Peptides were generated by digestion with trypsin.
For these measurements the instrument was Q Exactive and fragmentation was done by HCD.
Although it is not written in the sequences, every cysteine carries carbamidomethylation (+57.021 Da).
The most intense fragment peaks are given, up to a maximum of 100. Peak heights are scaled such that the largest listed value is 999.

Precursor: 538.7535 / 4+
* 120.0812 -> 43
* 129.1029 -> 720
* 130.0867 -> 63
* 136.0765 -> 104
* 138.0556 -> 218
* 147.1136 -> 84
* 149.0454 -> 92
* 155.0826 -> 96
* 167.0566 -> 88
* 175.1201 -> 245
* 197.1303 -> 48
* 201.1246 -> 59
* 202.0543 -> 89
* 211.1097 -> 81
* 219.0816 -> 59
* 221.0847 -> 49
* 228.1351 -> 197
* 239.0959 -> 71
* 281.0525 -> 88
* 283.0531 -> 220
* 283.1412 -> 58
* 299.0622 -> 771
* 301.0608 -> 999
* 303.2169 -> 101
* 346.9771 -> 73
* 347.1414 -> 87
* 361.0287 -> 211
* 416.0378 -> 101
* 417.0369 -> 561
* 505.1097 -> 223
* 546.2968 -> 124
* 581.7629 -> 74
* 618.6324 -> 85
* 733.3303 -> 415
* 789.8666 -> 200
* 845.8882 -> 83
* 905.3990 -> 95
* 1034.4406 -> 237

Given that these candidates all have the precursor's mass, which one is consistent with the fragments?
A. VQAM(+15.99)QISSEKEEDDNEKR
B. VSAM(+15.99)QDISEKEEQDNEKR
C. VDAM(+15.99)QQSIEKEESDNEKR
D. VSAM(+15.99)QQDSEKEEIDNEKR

It is A, VQAM(+15.99)QISSEKEEDDNEKR. How many b and y ions match? 9 for A, 3 for B, 3 for C and 3 for D.

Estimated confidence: secure
Explained peaks: y_1+ at 175.1201 | b_2-NH3+ at 211.1097 | b_2+ at 228.1351 | y_2+ at 303.2169 | int(QAM(+15.99)) at 347.1414 | y_4+ at 546.2968 | y_9++ at 581.7629 | y_12++ at 733.3303 | y_13++ at 789.8666 | y_7+ at 905.3990 | y_8+ at 1034.4406